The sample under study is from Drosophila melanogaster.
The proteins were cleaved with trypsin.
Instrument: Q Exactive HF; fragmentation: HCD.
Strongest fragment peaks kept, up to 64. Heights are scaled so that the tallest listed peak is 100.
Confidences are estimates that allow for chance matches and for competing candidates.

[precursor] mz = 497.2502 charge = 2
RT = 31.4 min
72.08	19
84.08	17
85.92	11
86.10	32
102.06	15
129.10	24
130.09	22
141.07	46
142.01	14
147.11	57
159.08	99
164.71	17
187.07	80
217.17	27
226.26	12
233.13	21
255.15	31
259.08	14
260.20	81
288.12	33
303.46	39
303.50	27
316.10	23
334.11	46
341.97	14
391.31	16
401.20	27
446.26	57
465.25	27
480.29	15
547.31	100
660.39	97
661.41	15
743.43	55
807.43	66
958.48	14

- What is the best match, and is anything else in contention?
  GEM[+15.9949]LTGEIK (99%)

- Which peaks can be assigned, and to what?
  84.08 (immonium K-NH3), 86.10 (immonium L/I), 102.06 (immonium E), 129.10 (y_1-H2O), 130.09 (y_1-NH3), 147.11 (y_1), 159.08 (a_2), 187.07 (b_2), 260.20 (y_2), 288.12 (internal-TGE), 316.10 (b_3-H2O), 334.11 (b_3), 401.20 (internal-LTGE), 446.26 (y_4), 465.25 (prec-CH4SO++), 547.31 (y_5), 660.39 (y_6), 743.43 (y_7-CH4SO), 807.43 (y_7)

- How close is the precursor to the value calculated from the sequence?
  The deviation from the calculated m/z of 497.2497 is +1.0 ppm.

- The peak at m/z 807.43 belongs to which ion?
  m/z 807.43 = y_7; the last 7 residues (MLTGEIK), charge 1+.

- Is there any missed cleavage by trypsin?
  No missed cleavages.